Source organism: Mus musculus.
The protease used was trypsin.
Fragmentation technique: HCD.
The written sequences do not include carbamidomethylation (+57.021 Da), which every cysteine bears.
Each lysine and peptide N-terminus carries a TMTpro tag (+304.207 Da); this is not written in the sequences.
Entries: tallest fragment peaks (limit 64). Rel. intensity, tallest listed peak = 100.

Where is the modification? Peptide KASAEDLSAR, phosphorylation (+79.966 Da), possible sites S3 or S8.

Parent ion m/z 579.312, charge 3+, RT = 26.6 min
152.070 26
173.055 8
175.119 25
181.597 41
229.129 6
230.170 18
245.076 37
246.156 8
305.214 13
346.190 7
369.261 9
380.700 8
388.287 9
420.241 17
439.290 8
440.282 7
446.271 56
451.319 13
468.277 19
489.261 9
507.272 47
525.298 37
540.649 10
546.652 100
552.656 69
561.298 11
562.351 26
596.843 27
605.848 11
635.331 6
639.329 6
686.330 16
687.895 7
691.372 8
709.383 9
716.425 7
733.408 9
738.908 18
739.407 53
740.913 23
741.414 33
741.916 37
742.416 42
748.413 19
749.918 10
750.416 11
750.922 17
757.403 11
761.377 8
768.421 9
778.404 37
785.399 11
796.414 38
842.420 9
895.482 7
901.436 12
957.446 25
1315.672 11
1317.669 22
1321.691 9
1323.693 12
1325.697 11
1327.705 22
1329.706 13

Answer: S3 (KAS[Phospho]AEDLSAR). The signal assigned to y4 at 446.271, y5 at 561.298 and y7 at 761.377 is compatible with S3 and not with S8.

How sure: high, 99%
Peak labels: 175.12 (y1) | 229.13 (y2-17) | 246.16 (y2) | 305.21 (tag ion) | 369.26 (b1^2) | 439.29 (b3-98^2) | 446.27 (y4) | 546.65 (precursor-98^3) | 561.30 (y5) | 596.84 (b6-98^2) | 761.38 (y7) | 901.44 (y9-98)